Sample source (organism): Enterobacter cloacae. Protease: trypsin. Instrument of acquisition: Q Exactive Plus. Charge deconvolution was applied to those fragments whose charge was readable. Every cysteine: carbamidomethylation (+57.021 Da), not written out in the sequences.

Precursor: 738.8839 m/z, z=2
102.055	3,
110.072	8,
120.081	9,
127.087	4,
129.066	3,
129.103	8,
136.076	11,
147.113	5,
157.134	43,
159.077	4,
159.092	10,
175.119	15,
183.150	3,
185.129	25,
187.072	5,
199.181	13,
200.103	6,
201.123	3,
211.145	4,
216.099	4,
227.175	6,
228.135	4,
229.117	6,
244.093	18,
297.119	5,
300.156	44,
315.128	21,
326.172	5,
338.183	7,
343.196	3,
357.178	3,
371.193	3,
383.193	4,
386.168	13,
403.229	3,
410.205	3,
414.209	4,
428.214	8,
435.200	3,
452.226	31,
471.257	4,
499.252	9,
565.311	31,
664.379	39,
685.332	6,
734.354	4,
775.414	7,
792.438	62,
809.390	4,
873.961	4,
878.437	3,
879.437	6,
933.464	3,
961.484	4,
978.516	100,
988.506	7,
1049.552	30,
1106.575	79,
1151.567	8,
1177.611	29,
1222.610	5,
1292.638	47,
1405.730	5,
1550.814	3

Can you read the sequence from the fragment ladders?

For the precursor at m/z 738.8839 in charge state 2+, the neutral mass is 1475.753 Da.

y series, reading in from the C-terminus, initial value water plus a proton (19.018):
y1 175.119: +156.101 = R
y2 338.183: +163.064 = Y
y3 452.226: +114.043 = N
y4 565.311: +113.085 = L/I
y5 664.379: +99.068 = V
y6 792.438: +128.059 = Q
y7 978.516: +186.078 = W
y8 1049.552: +71.036 = A
y9 1106.575: +57.023 = G
y10 1177.611: +71.036 = A
y11 1292.638: +115.027 = D
y12 1405.730: +113.092 = L/I
Step from the last y ion to MH+: 71.03 = A

b ions in order from the N-terminus, measured from a proton (1.007):
b2 185.129: +184.122 = maybe A + L/I; order not shown
b3 300.156: +115.027 = D
b4 371.193: +71.037 = A
b5 428.214: +57.021 = G
b6 499.252: +71.038 = A
b7 685.332: +186.080 = W

The peptide in the match is ALDAGAWQVINYR, at 1475.752 Da by calculation. Telling L from I takes more than these masses.

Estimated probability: 99%
Peak labels:
978.516 → y7
1106.575 → y9
792.438 → y6
1292.638 → y11
300.156 → b3
157.134 → a2
664.379 → y5
452.226 → y3
565.311 → y4
1049.552 → y8
1177.611 → y10
185.129 → b2
315.128 → internal DAGA
244.093 → internal DAG
175.119 → y1
136.076 → Imm-Y
159.092 → Imm-W
499.252 → b6
428.214 → b5
338.183 → y2
775.414 → y6-NH3
685.332 → b7
200.103 → internal AGA
229.117 → internal LD
187.072 → internal DA
1405.730 → y12
228.135 → internal QV
961.484 → y7-NH3
471.257 → a6
159.077 → internal DA-CO
371.193 → b4
343.196 → a4
129.066 → internal AG
357.178 → internal LDAG
201.123 → internal LD-CO
410.205 → b5-H2O
435.200 → y3-NH3